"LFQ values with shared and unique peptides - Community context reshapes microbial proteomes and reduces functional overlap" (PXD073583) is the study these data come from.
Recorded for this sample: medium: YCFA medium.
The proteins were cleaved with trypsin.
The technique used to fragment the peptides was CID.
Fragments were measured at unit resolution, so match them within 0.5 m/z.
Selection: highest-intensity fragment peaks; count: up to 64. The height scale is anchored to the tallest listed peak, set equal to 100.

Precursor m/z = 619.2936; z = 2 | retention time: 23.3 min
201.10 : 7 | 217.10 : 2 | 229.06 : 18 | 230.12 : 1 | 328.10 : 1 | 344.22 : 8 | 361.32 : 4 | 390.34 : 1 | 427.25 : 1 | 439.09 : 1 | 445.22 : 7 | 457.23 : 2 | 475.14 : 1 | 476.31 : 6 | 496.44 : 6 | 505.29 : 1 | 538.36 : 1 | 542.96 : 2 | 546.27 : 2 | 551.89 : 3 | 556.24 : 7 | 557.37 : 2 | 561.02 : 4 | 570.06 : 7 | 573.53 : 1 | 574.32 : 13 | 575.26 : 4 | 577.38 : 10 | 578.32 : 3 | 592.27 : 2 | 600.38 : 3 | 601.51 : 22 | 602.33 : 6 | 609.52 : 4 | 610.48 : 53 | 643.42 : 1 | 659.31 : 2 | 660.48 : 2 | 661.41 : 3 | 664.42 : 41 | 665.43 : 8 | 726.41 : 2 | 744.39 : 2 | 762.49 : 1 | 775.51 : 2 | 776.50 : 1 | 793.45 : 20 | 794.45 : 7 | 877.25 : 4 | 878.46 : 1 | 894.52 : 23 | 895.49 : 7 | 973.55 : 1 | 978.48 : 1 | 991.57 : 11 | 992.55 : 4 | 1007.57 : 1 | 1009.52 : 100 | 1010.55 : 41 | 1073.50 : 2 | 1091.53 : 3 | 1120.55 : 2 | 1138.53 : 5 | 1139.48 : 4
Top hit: VEDTESTDTLK
Conf.: almost certain
PTMs: none | Molecular formula: C50H84N12O24 | Mass error: +0.4 ppm | Share of listed intensity explained: 81% | Cleavages seen: 10 of 10 | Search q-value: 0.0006 | Protein match: Large ribosomal subunit assembly factor BipA (bipA, A0A1M6AWE5) | Location: 352-362 | Residues whose order the peaks leave open: none
Matched peaks: a2 at 201.10, b2 at 229.06, y3 at 361.32, b4 at 445.22, y4 at 476.31, a5 at 546.27, b5-H2O at 556.24, b5-H2O 13C at 557.37, y10 2+ at 570.06, b5 at 574.32, b5 13C at 575.26, y5 at 577.38, y5 13C at 578.32, precursor-H2O 2+ at 610.48, b6 at 661.41, y6 at 664.42, y6 13C at 665.43, b7-H2O at 744.39, y7-H2O at 775.51, y7 at 793.45, y7 13C at 794.45, y8 at 894.52, y8 13C at 895.49, b9 at 978.48, y9-H2O at 991.57, y9 at 1009.52, y9 13C at 1010.55, b10-H2O at 1073.50, b10 at 1091.53, y10 at 1138.53, y10 13C at 1139.48